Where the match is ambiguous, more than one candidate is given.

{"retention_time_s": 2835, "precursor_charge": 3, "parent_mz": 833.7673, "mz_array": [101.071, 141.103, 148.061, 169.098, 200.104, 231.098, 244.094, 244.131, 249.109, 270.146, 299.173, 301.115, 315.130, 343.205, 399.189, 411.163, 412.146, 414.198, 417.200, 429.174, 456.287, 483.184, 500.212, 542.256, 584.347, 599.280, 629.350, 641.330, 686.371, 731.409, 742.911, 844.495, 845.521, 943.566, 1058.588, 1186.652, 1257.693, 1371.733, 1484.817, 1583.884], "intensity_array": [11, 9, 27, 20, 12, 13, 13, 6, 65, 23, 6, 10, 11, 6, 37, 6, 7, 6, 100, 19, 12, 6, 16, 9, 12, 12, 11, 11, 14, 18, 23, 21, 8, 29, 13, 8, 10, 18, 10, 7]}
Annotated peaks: y1 at 148.061 | y2 at 249.109 | y4 at 417.200 | b2 at 244.131 | b4 at 456.287 | b5 at 584.347 | b6 at 731.409 | b7 at 844.495 | b8 at 943.566 | b9 at 1058.588 | b10 at 1186.652 | b11 at 1257.693 | b11^2 at 629.350 | b12 at 1371.733 | b12^2 at 686.371 | b13 at 1484.817 | b13^2 at 742.911 | b14 at 1583.884 | y2-H2O at 231.098 | y4-H2O at 399.189 | int. PA-CO at 141.103 | int. PA at 169.098 | int. QA at 200.104 | int. DQ at 244.094 | int. PAT at 270.146 | int. ANI at 299.173 | int. QDG at 301.115 | int. DQA at 315.130 | int. VDQA at 414.198 | int. DQAN at 429.174 | imm(Q) at 101.071
Interpretation: DKVIQFLVDQANIVAQDGQPATE (confidence 99%)
Modified residues: none
Molecular formula: C109H175N29O38
Monoisotopic mass: 2498.2653 Da
Intensity explained: 88%
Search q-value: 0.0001
Source protein: Trigger factor (tig, A0A1M6IYP4)
Observed mass: 2498.280 Da
Order taken from the database: D1-K2, V3-I4, A15-Q19, P20-A21

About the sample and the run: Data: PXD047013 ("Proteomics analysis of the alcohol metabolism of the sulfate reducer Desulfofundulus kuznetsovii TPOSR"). Derived from Desulfofundulus sp. TPOSR. Conditions of this sample: strain: TPOSR (DSM 110707); genome: GCF_011393055.1; material: cells; treatment: lactate (20 mM) as electron donor; time: mid-exponential phase. Digestion protease: trypsin. Instrument: Orbitrap Exploris 480 (fragmentation by HCD).